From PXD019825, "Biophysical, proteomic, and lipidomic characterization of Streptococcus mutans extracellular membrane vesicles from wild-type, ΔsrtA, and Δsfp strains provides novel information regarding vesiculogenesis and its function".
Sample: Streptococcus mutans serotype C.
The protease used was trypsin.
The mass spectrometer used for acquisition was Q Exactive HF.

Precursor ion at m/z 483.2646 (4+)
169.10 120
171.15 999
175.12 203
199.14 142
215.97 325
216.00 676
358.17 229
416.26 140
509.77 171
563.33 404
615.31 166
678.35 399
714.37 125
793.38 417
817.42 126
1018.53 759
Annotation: y1 175.12, y4 416.26, y5 563.33, y6 678.35, y7 793.38, y9 1018.53, y9++ 509.77, b2 199.14, a2 171.15, internal-GGKD 358.17
Assignment: VVVSAVGGKDPKDDFAAVR
How sure: highly likely
Mods: none; Precursor error: -1.4 ppm; Intensity explained: 72%; Bond coverage: 7 of 18; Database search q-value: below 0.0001; From protein: Threonine synthase (IGS65_007990, A0AAX1K1Z2); Organism: Streptococcus mutans; Observed mass: 1929.029 Da; Order taken from the database: V3-D10, P11-K12, A16-V18